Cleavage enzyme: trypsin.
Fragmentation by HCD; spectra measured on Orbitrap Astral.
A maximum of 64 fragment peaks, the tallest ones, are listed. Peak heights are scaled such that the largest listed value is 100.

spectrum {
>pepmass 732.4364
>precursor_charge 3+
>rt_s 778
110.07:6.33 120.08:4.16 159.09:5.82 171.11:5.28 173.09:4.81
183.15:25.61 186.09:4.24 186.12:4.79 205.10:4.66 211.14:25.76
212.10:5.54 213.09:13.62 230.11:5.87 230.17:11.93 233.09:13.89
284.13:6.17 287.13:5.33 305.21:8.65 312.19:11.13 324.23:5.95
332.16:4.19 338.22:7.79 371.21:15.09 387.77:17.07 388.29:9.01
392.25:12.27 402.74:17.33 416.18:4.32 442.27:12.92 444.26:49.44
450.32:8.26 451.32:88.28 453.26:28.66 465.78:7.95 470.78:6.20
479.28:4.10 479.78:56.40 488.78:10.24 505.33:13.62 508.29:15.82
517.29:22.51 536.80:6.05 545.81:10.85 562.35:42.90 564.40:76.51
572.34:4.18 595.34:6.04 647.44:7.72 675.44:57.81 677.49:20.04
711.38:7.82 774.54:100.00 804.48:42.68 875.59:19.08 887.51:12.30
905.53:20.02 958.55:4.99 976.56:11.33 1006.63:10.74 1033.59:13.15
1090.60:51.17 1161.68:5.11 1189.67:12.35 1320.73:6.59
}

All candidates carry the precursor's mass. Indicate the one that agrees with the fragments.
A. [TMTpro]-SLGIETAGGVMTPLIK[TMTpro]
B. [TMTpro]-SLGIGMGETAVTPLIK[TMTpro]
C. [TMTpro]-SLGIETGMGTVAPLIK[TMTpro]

Option: A; peptide: [TMTpro]-SLGIETAGGVMTPLIK[TMTpro]. Matched b and y fragment ions: 17 for A, 11 for B and 11 for C.

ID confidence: high, 99%
Interpreted peaks: 171.11 -> LG internal, 173.09 -> TA internal, 183.15 -> PL-CO internal, 186.09 -> AGG internal, 205.10 -> MT-CO internal, 211.14 -> PL internal, 212.10 -> TAG-H2O internal, 230.11 -> TAG internal, 233.09 -> MT internal, 287.13 -> TAGG internal, 305.21 -> cleaved tag, 312.19 -> TPL internal, 324.23 -> PLI internal, 332.16 -> VMT internal, 387.77 -> y4++, 392.25 -> b1, 451.32 -> y1, 505.33 -> b2, 562.35 -> b3, 564.40 -> y2, 647.44 -> a4, 675.44 -> b4, 677.49 -> y3, 774.54 -> y4, 804.48 -> b5, 875.59 -> y5, 887.51 -> b6-H2O, 905.53 -> b6, 958.55 -> b7-H2O, 976.56 -> b7, 1006.63 -> y6, 1033.59 -> b8, 1090.60 -> b9, 1161.68 -> a10, 1189.67 -> b10